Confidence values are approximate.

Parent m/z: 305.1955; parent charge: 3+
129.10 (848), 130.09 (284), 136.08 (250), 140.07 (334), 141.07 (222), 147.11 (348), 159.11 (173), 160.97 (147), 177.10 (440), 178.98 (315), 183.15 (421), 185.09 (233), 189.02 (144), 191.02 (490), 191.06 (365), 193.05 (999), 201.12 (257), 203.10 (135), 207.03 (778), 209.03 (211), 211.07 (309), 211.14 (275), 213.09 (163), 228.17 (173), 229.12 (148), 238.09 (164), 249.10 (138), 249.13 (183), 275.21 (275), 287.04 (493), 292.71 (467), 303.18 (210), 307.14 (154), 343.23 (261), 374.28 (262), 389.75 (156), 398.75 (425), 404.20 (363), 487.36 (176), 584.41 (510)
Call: VETPIVKK (99%)
Molecular formula: C42H76N10O12 | Matched intensity: 34% | Bond coverage: 6 of 7 | Taxon: Dictyostelium discoideum | Neutral mass: 912.565 Da | Order not fixed by the main ion series: V1-E2
Ion assignments:
129.10  y1-18
130.09  y1-17
147.11  y1
201.12  a2
229.12  b2
275.21  y2
292.71  y5^2+
343.23  y6^2+
374.28  y3
398.75  y7-18^2+
487.36  y4
584.41  y5

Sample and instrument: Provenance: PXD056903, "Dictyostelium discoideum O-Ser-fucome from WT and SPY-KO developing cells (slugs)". Taxon: Dictyostelium discoideum. Proteolytic enzyme: trypsin. How were the spectra acquired? On Q Exactive Plus, using HCD.